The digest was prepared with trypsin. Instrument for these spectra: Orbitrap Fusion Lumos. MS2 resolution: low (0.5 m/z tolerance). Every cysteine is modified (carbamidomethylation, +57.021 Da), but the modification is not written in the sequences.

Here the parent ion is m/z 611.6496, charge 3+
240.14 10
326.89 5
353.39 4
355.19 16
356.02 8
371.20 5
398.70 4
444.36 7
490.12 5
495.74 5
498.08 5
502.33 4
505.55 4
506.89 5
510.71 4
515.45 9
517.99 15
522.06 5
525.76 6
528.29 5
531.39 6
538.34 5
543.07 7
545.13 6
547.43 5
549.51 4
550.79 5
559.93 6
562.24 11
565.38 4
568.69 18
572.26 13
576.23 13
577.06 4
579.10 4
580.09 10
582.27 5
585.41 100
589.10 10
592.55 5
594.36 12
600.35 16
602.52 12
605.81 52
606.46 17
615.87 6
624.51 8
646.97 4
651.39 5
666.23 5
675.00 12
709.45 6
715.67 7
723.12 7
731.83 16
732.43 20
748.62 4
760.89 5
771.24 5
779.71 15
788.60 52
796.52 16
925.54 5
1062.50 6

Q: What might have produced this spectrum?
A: EKLNTANHESGHAIVGR
Reliability: very strong

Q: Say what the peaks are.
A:
- 240.14: b2-H2O
- 355.19: y10³⁺ or y7²⁺
- 371.20: b3
- 398.70: y8²⁺
- 444.36: y4
- 515.45: y5
- 568.69: y16³⁺
- 589.10: y11²⁺
- 605.81: parent-H2O³⁺
- 624.51: y12²⁺
- 675.00: y13²⁺
- 709.45: y7
- 731.83: y14²⁺
- 788.60: y15²⁺
- 796.52: y8
- 925.54: y9
- 1062.50: y10

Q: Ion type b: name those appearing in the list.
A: b3.

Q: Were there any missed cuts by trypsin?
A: After K2; 1 in total.